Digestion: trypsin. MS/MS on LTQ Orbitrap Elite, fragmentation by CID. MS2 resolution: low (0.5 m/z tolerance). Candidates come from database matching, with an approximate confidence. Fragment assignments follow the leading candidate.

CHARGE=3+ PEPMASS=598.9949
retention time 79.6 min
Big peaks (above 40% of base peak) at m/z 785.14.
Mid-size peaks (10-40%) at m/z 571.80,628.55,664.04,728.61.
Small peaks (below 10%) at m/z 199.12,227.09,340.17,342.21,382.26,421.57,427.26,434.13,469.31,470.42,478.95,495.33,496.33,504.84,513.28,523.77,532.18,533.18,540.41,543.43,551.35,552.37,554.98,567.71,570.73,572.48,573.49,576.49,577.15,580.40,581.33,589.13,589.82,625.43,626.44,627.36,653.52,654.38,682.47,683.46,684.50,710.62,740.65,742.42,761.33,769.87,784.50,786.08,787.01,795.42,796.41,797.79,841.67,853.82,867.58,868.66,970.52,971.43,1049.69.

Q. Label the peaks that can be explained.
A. y9²⁺ (543.43) | y10²⁺ (571.80) | y11²⁺ (628.55) | y12²⁺ (664.04) | y13²⁺ (728.61) | y14²⁺ (785.14) | b2 (227.09) | b5 (540.41) | b6 (653.52) | b6+i (654.38)

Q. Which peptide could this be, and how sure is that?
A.
#1 LILEAIGEDPNREGLR, almost certain, 99%